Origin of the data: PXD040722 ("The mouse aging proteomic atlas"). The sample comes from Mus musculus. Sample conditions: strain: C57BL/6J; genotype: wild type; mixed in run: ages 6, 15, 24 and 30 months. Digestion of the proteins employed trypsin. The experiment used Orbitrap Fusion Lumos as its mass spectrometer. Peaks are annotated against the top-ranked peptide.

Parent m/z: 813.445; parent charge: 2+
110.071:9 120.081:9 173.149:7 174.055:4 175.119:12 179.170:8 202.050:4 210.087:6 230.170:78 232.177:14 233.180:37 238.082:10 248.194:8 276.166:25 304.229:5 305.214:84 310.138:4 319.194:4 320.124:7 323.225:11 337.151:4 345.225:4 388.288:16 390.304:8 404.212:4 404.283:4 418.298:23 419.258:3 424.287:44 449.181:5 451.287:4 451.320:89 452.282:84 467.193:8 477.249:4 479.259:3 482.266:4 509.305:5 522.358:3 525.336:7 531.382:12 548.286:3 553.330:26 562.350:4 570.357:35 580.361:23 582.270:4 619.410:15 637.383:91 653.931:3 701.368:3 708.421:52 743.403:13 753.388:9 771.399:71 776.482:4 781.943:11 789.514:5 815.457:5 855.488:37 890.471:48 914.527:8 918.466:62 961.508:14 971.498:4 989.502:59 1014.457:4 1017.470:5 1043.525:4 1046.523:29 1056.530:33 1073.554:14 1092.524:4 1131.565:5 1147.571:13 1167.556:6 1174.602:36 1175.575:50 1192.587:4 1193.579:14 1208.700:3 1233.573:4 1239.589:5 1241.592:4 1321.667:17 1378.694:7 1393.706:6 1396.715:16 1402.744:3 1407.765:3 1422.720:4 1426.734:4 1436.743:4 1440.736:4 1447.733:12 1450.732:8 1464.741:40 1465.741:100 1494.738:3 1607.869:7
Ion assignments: 120.081 immonium F, 305.214 whole tag, 320.124 int(TW(diox)), 424.287 a1, 449.181 int(TW(diox)F-H2O), 451.320 y1, 452.282 b1, 467.193 int(TW(diox)F), 525.336 a2, 553.330 b2, 562.350 y2-H2O, 580.361 y2, 637.383 y3, 708.421 y4, 743.403 a3, 753.388 b3-H2O, 771.399 b3, 855.488 y5, 890.471 a4, 918.466 b4, 961.508 a5, 971.498 b5-H2O, 989.502 b5, 1046.523 b6, 1056.530 y6-NH3, 1073.554 y6, 1147.571 a7, 1174.602 y7, 1175.575 b7
Hits:
#1 (tmtpro)-FTW(diox)FAGEK(tmtpro) (very likely, 90%)
Molecular formula: C65[13C]14H114N12[15N]4O20
Matched intensity: 58%
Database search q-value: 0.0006
Observed mass: 1624.875 Da